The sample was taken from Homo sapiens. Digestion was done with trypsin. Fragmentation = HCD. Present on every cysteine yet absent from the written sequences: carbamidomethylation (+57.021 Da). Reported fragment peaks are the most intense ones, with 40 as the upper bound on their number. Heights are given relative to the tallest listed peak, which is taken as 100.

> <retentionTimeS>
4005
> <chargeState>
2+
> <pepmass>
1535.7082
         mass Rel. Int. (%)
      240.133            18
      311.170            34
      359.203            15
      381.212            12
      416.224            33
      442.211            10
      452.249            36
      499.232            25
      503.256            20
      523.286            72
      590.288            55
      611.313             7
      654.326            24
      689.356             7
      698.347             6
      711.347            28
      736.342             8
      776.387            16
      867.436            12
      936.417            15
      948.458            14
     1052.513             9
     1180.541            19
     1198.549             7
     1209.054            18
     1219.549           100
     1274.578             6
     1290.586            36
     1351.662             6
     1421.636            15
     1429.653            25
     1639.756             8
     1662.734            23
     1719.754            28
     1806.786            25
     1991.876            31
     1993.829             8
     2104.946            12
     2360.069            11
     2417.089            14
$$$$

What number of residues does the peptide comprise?
Length: 32 residues.

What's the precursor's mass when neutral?
3069.402 Da, i.e. (m/z − 1.00728) × 2.

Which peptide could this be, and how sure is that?
(ac)-AVPAAAMGPSALGQSGPGSMAPWCSVSSGPSR, firm

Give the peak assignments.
{"y11": 1219.549, "b6": 523.286, "y6": 590.288, "b5": 452.249, "y12": 1290.586, "int PAAA": 311.170, "y4": 416.224, "y20": 1991.876, "y17": 1719.754, "b8": 711.347, "y30 2+": 1429.653, "y18": 1806.786, "int PAAAMG": 499.232, "b7": 654.326, "y16": 1662.734, "y5": 503.256, "y24 2+": 1180.541, "int PAA": 240.133, "y25 2+": 1209.054, "y8": 776.387, "y9": 936.417, "y13": 1421.636, "y3": 359.203, "y25": 2417.089, "b11-H2O": 948.458, "y21": 2104.946, "b4": 381.212, "y24": 2360.069, "int PAAAM": 442.211, "y7": 689.356, "y26 2+": 1274.578, "b15": 1351.662}

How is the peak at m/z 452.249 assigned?
Ion b5 is the peak at m/z 452.249: the first 5 residues (AVPAA), charge 1+.

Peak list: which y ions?
y3, y4, y5, y6, y7, y8, y9, y11, y12, y13, y16, y17, y18, y20, y21, y24, y25, y26 and y30.

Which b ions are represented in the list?
b4, b5, b6, b7, b8 and b15.